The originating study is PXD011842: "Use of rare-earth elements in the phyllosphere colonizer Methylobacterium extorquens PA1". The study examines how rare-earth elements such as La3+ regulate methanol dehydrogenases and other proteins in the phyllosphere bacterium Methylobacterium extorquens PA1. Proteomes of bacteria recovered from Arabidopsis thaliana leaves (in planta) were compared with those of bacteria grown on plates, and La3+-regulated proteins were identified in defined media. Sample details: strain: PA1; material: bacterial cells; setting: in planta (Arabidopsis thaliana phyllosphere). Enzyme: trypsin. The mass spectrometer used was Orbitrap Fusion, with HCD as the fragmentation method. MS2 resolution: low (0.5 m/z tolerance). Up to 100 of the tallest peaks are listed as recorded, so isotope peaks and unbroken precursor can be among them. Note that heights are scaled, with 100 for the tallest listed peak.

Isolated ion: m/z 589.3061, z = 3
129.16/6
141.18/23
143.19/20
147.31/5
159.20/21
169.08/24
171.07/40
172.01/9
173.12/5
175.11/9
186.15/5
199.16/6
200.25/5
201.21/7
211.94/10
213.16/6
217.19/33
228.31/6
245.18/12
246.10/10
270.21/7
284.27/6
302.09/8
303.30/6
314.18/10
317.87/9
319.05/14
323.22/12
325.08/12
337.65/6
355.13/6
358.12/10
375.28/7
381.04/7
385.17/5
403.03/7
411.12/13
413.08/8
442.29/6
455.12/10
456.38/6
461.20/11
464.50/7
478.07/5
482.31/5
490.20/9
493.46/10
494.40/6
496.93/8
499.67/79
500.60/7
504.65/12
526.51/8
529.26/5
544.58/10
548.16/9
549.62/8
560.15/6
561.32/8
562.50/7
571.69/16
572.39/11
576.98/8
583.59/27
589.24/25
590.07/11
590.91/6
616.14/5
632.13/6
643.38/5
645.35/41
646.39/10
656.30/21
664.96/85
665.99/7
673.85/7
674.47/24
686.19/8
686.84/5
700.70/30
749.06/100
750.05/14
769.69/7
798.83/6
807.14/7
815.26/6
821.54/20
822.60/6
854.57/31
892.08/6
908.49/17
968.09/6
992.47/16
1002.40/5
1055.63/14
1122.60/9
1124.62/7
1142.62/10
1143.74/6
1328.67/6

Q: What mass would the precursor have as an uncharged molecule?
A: 1764.896 Da, where the mass equals 3 times (m/z − 1.00728).

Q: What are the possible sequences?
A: {"GLVPAWSFSFGGEKQR": "99%"}

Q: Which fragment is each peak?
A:
* 749.06 = y13(2+)
* 664.96 = y11(2+)
* 499.67 = y13(3+)
* 171.07 = b2
* 854.57 = y15(2+)
* 700.70 = y12(2+)
* 583.59 = precursor-H2O(3+)
* 674.47 = y6
* 159.20 = imm(W)
* 143.19 = a2
* 821.54 = y7
* 908.49 = y8
* 571.69 = y10(2+)
* 1055.63 = y9
* 1142.62 = y10
* 455.12 = y8(2+)
* 175.11 = y1
* 270.21 = b3
* 1124.62 = y10-H2O
* 822.60 = y7 isotope
* 1328.67 = y11
* 1143.74 = y10 isotope

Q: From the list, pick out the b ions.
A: b2 and b3.

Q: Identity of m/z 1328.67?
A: The signal at m/z 1328.67 is annotated y11: the last 11 residues (WSFSFGGEKQR), charge 1+.

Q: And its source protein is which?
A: PQQ-dependent methanol/ethanol family dehydrogenase (KEC54_28640, A0AAX3WR23), residues 69 to 84; the same sequence is also encoded elsewhere (other genes: 2).